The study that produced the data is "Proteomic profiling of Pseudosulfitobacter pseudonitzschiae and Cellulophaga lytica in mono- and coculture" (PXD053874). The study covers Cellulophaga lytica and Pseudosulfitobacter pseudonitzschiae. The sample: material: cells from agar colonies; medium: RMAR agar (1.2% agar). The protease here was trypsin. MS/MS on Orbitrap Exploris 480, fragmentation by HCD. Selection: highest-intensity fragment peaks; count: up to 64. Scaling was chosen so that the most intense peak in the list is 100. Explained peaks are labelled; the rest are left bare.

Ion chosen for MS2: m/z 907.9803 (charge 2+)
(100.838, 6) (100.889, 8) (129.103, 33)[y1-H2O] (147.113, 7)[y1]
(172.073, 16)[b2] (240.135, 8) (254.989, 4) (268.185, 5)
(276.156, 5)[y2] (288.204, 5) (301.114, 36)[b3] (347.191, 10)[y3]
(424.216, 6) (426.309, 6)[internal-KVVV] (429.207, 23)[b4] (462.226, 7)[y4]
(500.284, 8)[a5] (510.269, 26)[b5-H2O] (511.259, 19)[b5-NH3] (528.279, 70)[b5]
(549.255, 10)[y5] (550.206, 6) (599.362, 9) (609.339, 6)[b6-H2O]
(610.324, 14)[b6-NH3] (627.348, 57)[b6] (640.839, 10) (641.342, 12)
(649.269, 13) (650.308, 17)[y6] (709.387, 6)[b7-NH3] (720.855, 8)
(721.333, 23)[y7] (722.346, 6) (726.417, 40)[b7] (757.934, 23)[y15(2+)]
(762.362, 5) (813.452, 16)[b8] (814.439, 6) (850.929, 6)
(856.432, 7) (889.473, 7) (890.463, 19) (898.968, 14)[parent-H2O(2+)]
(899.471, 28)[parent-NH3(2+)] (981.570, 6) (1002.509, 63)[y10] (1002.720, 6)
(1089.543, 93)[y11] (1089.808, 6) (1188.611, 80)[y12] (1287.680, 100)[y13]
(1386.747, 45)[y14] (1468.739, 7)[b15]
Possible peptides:
1. NGEKVVVSPAIATSDAEK	0.99
PTMs: none | Chemical formula: C77H131N21O29 | Calculated monoisotopic mass: 1813.9422 Da | Mass error: +2.1 ppm | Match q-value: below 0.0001 | From protein: Peroxidase (Celly_1157, F0RFN7) | Species: Cellulophaga lytica | Observed mass: 1813.946 Da | Residues whose order the peaks leave open: N1-G2, P9-I11